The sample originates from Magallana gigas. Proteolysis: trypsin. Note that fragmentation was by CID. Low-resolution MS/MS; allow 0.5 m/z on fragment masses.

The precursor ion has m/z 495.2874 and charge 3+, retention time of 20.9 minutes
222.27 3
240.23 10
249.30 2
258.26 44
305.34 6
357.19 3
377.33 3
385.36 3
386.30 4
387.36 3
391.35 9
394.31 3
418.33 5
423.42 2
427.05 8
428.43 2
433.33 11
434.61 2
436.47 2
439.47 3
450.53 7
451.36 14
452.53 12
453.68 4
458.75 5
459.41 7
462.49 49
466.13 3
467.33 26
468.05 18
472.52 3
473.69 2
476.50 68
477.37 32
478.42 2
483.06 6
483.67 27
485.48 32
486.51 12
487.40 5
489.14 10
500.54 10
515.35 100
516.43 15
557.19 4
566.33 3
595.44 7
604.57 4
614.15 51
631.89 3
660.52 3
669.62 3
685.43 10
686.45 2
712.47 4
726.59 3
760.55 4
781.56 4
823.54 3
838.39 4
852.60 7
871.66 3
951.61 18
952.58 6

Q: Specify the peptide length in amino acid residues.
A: Residue count: 14.

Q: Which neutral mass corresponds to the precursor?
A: It is 1482.840 Da, since (m/z − 1.00728) × 3 gives that value.

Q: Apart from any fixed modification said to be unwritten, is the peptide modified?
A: Nope.

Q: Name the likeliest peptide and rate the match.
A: EKNIKGEAVPITGK
Confidence: 99%
Competing matches: n/a

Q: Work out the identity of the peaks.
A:
b2-H2O 240.23
b2 258.26
y3 305.34
b7-H2O 2+ 391.35
y4 418.33
b4-H2O 467.33
b9-H2O 2+ 476.50
b9 2+ or b4 485.48
y10 2+ 500.54
y5 515.35
y5 isotope 516.43
b5-H2O 595.44
y12 2+ 614.15
y7 685.43
y7 isotope 686.45
y9 871.66
b9-H2O 951.61

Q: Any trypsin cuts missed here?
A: 2; cleavage was missed after K2 and K5.

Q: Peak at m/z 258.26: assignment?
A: Assignment for m/z 258.26: b2, i.e. the first 2 residues (EK), charge 1+.